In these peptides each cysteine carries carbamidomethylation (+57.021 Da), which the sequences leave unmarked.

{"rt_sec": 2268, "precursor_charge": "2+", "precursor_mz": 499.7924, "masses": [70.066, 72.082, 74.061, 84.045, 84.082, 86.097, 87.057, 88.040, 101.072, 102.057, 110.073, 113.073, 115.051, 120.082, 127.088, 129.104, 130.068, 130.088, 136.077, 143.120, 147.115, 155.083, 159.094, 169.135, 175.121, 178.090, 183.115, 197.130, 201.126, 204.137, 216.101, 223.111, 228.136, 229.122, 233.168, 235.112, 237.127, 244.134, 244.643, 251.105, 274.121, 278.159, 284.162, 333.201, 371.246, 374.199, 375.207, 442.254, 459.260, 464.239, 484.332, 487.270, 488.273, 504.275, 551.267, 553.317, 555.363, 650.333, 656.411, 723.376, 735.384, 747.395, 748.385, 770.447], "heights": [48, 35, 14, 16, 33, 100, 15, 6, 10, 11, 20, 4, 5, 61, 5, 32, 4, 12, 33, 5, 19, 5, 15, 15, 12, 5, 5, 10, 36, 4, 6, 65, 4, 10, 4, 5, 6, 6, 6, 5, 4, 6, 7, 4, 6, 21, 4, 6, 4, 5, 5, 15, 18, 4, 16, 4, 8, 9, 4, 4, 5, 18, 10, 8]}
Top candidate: DLNTALPVR
Confidence: likely, 75%
Not ruled out: -
Identified fragments: {"175.121": "y1", "371.246": "y3", "484.332": "y4", "555.363": "y5", "656.411": "y6", "770.447": "y7", "229.122": "b2", "88.040": "a1", "201.126": "a2", "70.066": "imm(P)", "72.082": "imm(V)", "74.061": "imm(T)", "86.097": "imm(L/I)", "87.057": "imm(N)"}

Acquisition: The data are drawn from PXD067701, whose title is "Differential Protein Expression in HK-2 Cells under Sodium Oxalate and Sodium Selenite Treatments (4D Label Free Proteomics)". The sample material stems from Homo sapiens. The sample: strain: HK-2; material: cells; treatment: sodium oxalate. Digestion enzyme: trypsin. Spectra from Q Exactive, fragmentation method HCD.